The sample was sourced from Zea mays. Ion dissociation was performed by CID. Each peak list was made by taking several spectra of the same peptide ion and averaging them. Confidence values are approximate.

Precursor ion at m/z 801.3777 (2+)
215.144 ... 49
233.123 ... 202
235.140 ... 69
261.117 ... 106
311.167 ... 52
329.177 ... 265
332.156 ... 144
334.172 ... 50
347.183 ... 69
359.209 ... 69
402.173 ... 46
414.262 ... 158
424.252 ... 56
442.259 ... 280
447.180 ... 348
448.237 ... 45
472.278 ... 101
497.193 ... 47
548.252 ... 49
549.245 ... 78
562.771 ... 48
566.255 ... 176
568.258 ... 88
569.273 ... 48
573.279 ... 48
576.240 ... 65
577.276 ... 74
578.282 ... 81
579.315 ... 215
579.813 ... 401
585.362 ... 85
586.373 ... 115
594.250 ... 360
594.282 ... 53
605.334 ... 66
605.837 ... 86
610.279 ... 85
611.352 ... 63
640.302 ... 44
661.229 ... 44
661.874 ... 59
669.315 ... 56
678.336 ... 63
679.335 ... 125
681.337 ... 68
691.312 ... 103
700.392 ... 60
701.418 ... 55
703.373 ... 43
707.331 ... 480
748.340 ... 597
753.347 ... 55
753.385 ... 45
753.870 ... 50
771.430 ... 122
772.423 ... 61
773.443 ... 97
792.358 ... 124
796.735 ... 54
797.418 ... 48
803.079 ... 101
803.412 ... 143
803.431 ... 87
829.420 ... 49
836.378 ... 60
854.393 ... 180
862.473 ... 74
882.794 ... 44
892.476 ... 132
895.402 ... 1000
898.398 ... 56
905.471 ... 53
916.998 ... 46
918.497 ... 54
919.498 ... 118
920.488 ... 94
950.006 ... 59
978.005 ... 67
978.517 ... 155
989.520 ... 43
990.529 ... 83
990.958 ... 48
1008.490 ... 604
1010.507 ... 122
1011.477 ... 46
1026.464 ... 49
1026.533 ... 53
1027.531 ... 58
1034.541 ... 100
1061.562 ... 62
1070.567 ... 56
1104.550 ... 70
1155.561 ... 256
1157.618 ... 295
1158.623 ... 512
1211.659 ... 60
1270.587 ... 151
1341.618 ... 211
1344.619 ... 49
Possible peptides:
- PYADFIFGNETEAK	0.99
Molecular formula: C74H104N16O24
Explained intensity: 48%
Bonds covered: 10 of 13
Order not fixed by the main ion series: P1-Y2, E12-K14
Fragment annotation: y3 (347.183); y4 (448.237); y5 (577.276); y6 (691.312); y7 (748.340); y8 (895.402); y9 (1008.490); y10 (1155.561); y10^2 (578.282); y11 (1270.587); y12 (1341.618); b2 (261.117); b3 (332.156); b4 (447.180); b5 (594.250); b6 (707.331); b7 (854.393); y3-H2O (329.177); y10-H2O^2 (569.273); b5-H2O (576.240); b7-H2O (836.378); a2 (233.123); a5 (566.255); a6 (679.335); p-H2O^2 (792.358); internal YADF (497.193)